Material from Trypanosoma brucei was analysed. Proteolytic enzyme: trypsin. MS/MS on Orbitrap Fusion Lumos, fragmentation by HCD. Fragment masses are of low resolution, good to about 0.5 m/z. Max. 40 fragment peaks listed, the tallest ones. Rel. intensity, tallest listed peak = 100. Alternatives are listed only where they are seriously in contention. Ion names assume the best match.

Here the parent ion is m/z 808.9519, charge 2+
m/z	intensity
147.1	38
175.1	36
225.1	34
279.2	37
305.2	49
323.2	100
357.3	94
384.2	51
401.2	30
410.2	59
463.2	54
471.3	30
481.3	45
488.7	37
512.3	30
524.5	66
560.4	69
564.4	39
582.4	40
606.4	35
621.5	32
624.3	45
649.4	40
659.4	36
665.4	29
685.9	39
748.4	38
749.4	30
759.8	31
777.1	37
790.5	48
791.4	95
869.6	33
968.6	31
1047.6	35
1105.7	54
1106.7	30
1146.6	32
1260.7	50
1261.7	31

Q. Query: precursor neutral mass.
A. Taking the proton mass 1.00728 off the m/z and then multiplying by 2 gives 1615.889 Da.

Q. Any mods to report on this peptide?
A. None.

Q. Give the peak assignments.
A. 147.1 (y1 +K); 357.3 (y3 +PL); 471.3 (y4 +N); 869.6 (y8); 968.6 (y9 +V); 1105.7 (y10 +H); 685.9 (y12^2 +HQ); 384.2 (b3 +VFH); 512.3 (b4 +Q); 649.4 (b5 +H); 748.4 (b6 +V); 1047.6 (b9 +VEA); 524.5 (b9^2); 1146.6 (b10 +V); 1260.7 (b11 +N); 1106.7 (y10 isotope); 1261.7 (b11 isotope)

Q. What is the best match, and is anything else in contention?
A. VFHQHVVEAVNPLK
Match probability: 99%

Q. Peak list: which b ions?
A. b3, b4, b5, b6, b9, b10 and b11.

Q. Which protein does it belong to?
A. Flavoprotein monooxygenase, putative (Tb09.160.4910, Q38ER6), residues 205 to 218.

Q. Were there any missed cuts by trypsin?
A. Missed cleavages: none.

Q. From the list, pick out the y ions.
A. y1, y3, y4, y8, y9, y10 and y12.